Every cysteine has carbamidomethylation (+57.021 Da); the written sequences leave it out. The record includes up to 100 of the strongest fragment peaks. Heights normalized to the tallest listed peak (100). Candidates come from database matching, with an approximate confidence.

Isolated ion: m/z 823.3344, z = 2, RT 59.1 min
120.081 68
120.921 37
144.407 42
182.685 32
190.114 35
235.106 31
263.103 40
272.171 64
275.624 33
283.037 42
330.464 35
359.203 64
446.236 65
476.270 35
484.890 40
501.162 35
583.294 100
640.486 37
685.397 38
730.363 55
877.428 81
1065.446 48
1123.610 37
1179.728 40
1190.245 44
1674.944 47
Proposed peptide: FDGSDSCFFHSSPR (confidence 90%)
Monoisotopic mass: 1644.6627 Da
Matched intensity: 46%
Bonds covered: 7 of 13
Source protein: 1,4-alpha-glucan branching enzyme (GBE1, A0A671V463)
Position in protein: 288-301
Observed mass: 1644.654 Da
Order not shown by the fragments: F1-D2, G3-C7, P13-R14
Marked peaks:
ion	m/z
y5	583.29
y7	877.43
imm F	120.08
y4	446.24
y2	272.17
y3	359.20
y6	730.36
b2	263.10
a2	235.11

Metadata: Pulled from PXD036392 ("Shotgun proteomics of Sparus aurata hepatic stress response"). organism=Sparus aurata. Proteolytic enzyme: trypsin. Instrument used: Q Exactive.